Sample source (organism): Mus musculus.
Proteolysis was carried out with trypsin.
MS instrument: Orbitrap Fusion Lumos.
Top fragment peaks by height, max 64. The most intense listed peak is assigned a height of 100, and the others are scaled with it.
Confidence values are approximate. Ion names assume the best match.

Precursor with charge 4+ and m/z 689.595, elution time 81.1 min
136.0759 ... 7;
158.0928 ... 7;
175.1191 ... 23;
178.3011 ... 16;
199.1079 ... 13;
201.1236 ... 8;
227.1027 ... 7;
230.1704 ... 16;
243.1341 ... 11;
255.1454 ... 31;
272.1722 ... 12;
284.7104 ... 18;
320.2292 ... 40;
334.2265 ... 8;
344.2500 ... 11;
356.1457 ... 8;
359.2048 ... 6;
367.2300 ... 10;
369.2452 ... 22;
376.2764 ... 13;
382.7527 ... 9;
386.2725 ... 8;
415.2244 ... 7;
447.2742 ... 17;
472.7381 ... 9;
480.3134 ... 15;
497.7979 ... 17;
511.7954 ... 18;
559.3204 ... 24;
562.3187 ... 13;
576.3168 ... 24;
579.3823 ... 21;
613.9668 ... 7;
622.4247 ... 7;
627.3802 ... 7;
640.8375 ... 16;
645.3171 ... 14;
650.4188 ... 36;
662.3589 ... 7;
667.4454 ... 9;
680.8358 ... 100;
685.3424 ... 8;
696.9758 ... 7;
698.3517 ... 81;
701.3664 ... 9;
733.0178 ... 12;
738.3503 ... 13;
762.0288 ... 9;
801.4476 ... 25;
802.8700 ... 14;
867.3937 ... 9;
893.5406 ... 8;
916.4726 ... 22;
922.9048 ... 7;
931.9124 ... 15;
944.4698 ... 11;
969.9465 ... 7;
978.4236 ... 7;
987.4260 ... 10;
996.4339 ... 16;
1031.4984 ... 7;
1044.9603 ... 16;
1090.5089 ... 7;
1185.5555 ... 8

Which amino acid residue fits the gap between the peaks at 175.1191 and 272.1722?
Difference 97.0531, in line with proline (P) (residue mass 97.0528).

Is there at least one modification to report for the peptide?
Yes, the peptide bears a TMT 6/10/11-plex tag on the N-terminus and carbamidomethylation on C13.

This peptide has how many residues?
It contains 22 residues.

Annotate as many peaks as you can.
175.1191 [y1], 272.1722 [y2], 359.2048 [y3], 559.3204 [y5], 801.4476 [y7], 916.4726 [y8], 645.3171 [y11++], 680.8358 [y12++], 738.3503 [y13++], 802.8700 [y14++], 867.3937 [y15++], 931.9124 [y16++], 996.4339 [y17++], 1044.9603 [y18++], 696.9758 [y18+++], 1185.5555 [y21++], 386.2725 [b1], 667.4454 [b4], 334.2265 [b4++], 382.7527 [b5++], 893.5406 [b6], 447.2742 [b6++], 511.7954 [b7++], 576.3168 [b8++], 640.8375 [b9++], 698.3517 [b10++], 613.9668 [b14+++], 733.0178 [b17+++], 762.0288 [b18+++], 158.0928 [y1-NH3], 255.1454 [y2-NH3], 922.9048 [y16-H2O++], 987.4260 [y17-H2O++], 579.3823 [b3-NH3], 650.4188 [b4-NH3], 1090.5089 [b17-NH3++], 685.3424 [p-NH3++++], 199.1079 [PE-CO internal], 201.1236 [SL internal], 227.1027 [PE internal], 243.1341 [LE internal], 356.1457 [PEE internal], 230.1704 [intact tag]

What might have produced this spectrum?
[TMT6plex]-RPLAPEEEEDAGC[Carbamidomethyl]RDLESLSPR - near certain

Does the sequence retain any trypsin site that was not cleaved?
Yes, 1: after R14.

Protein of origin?
Protein FAM131B (Fam131b, Q3TY60), residues 278 to 299.

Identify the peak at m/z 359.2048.
The ion observed at m/z 359.2048 is y3. It represents the last 3 residues (SPR), charge 1+.

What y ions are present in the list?
y1, y2, y3, y5, y7, y8, y11, y12, y13, y14, y15, y16, y17, y18 and y21.